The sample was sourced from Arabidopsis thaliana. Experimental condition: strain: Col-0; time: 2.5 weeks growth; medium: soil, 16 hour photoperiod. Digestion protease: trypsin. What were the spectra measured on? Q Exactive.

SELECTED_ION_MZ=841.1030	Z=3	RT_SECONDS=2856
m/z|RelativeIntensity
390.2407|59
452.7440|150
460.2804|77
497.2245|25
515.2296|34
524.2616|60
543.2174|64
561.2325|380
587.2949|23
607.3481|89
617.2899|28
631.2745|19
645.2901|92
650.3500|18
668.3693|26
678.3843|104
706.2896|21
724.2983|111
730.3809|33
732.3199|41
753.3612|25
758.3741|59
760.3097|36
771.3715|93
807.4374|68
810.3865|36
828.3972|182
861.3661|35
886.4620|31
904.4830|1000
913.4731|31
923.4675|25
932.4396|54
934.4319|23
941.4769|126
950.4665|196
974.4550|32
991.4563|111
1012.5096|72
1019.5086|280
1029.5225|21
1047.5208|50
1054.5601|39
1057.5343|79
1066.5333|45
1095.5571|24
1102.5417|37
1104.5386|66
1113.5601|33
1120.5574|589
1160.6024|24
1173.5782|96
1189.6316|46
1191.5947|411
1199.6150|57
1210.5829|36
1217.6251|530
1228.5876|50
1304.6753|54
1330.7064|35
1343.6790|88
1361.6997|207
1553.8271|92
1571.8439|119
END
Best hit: LLYPGGSFDPLGLATDPEAFAELK - 0.99
Modifications: none | Calculated mass: 2520.2788 Da | Error: +3.3 ppm | Bond coverage: 12 of 23 | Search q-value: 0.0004 | Precursor neutral mass: 2520.287 Da | Specificity: one end was not made by the enzyme | Residues whose order the peaks leave open: L1-Y3, P4-D9, P17-E18, A21-K24
Annotation: b3 390.2407 | y8^2+ 452.7440 | y4 460.2804 | internal-PGGSFD 561.2325 | y11-18^2+ 587.2949 | y5 607.3481 | internal-PEAFAE 645.2901 | y6 678.3843 | y8 904.4830 | b9 950.4665 | y9 1019.5086 | b10 1047.5208 | y21-18^2+ 1057.5343 | y21^2+ 1066.5333 | y10-18 1102.5417 | y10 1120.5574 | b11 1160.6024 | y11-18 1173.5782 | a12 1189.6316 | y11 1191.5947 | b12-18 1199.6150 | b12 1217.6251 | y12 1304.6753 | b13 1330.7064 | y13-18 1343.6790 | y13 1361.6997 | y15-18 1553.8271 | y15 1571.8439